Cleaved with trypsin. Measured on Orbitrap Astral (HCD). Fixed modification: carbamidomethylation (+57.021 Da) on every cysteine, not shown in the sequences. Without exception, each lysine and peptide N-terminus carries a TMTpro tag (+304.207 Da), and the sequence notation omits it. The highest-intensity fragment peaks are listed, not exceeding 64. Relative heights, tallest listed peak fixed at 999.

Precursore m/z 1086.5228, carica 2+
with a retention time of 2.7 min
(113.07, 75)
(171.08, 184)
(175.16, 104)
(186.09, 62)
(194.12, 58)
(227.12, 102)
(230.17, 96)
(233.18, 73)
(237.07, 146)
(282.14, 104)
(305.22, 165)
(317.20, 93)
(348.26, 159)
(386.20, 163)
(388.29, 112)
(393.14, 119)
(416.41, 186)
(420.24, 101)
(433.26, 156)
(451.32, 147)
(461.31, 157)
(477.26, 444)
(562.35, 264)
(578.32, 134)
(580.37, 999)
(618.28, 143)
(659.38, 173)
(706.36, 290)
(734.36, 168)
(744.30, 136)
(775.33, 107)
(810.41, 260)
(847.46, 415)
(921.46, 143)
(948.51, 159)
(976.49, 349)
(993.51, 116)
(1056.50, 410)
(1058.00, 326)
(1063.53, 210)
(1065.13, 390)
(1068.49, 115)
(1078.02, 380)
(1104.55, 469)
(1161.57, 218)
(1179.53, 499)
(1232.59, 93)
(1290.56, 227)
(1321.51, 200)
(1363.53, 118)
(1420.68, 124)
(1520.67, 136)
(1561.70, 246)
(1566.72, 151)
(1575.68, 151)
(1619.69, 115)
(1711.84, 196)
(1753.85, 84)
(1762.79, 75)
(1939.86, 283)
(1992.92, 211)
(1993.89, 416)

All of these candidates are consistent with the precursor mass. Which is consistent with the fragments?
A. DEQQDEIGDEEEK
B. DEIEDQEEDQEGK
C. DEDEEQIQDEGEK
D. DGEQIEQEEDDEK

The answer is D, DGEQIEQEEDDEK.

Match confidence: secure
Fragment assignments: 420.24 [b1+]; 451.32 [y1+]; 477.26 [b2+]; 562.35 [y2-H2O+]; 578.32 [a3+]; 580.37 [y2+]; 706.36 [a4+]; 734.36 [b4+]; 810.41 [y4+]; 847.46 [b5+]; 921.46 [y5-H2O+]; 976.49 [b6+]; 1068.49 [y6+]; 1078.02 [parent-NH3++]; 1104.55 [b7+]; 1179.53 [y7-NH3+]; 1420.68 [y9-H2O+]; 1566.72 [y10+]; 1575.68 [b11-NH3+]